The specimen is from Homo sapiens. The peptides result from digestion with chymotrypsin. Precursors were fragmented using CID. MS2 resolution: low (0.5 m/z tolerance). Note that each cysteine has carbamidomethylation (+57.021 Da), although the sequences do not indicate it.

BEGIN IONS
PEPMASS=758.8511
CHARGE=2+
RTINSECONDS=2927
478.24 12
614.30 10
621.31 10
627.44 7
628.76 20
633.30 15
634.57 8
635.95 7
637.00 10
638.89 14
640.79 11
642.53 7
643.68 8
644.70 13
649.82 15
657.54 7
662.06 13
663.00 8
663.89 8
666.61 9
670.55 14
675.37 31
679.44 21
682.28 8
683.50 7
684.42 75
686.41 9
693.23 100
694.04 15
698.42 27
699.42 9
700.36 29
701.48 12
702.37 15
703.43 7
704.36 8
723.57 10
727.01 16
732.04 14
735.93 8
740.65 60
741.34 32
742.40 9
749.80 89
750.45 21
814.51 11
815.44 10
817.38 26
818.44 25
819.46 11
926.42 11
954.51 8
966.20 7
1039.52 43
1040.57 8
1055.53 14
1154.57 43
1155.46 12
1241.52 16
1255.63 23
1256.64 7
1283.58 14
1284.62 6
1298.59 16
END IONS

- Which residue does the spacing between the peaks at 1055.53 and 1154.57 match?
  The two peaks differ by 99.04; this matches valine (V), residue mass 99.07.

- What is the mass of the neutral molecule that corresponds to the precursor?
  The expression (m/z − 1.00728) × 2 evaluates to 1515.688 Da.

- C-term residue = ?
  It is leucine or isoleucine (L/I).

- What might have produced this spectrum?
  TCTVTHPEIDSGSL (0.99)

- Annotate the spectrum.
  y5: 478.24
b6-H2O: 682.28
b13^2+: 693.23
b6: 700.36
b6 isotope: 701.48
y7-H2O: 702.37
y7-H2O isotope: 703.43
precursor-H2O^2+: 749.80
y8: 817.38
b8: 926.42
y9: 954.51
b9: 1039.52
b9 isotope: 1040.57
y10: 1055.53
y11: 1154.57
y11 isotope: 1155.46
b11: 1241.52
y12: 1255.63
y12 isotope: 1256.64
b12: 1298.59